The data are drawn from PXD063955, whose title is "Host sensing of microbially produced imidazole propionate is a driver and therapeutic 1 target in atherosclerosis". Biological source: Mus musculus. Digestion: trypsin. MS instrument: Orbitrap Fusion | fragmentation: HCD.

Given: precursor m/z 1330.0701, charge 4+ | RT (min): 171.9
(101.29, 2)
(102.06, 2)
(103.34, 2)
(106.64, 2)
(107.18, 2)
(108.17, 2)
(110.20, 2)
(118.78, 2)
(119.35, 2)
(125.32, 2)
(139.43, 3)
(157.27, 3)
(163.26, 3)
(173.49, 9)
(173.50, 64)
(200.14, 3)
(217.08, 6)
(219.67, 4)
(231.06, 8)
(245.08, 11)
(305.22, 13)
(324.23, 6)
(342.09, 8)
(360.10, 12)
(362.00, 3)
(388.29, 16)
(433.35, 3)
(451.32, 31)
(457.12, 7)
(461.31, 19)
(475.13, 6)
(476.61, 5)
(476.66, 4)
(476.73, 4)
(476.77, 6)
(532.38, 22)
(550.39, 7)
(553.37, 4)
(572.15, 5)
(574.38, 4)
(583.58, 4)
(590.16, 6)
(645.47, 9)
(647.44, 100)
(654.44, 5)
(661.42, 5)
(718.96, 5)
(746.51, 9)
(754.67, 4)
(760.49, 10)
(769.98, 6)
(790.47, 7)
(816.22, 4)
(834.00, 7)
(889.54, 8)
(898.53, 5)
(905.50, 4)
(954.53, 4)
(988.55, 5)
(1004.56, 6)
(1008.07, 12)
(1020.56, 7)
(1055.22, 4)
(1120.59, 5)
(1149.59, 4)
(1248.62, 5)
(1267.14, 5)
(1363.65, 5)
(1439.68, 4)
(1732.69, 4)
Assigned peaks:
- y1, 451.32
- y2, 550.39
- y3, 647.44
- y3^2+, 324.23
- y4, 746.51
- y6^2+, 654.44
- y7^2+, 718.96
- y9^2+, 834.00
- y10^2+, 898.53
- y12^2+, 1020.56
- b2, 532.38
- b3, 645.47
- b4, 760.49
- b5, 889.54
- b6, 1004.56
- b8, 1248.62
- b9, 1363.65
- y11-NH3^2+, 954.53
- internal DE-CO, 217.08
- internal DD, 231.06
- internal DE, 245.08
- internal DED-H2O, 342.09
- internal DED, 360.10
- internal DEDD, 475.13
- internal K(tmtpro)LD, 661.42
- internal K(tmtpro)LDE, 790.47
- imm(E), 102.06
- tag ion, 305.22
Suggested sequence: VK(tmtpro)LDEDDEDDDEDDEDDEDDDDDDFDEEETEEK(tmtpro)VPVK(tmtpro) 0.90
PTMs: a TMTpro tag on K2, a TMTpro tag on K33 and a TMTpro tag on K37
Formula: C199[13C]21H329N43[15N]6O102
Monoisotopic mass: 5316.2590 Da
Error: -1.5 ppm
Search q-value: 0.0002
Source protein: Nucleophosmin (Npm1, Q61937)
Residues: 156-192
Protein's organism: Mus musculus
Precursor neutral mass: 5316.251 Da
Order taken from the database: V1-K2, D7-E8, D10-F25, D26-E27, E29-T30, E32-K33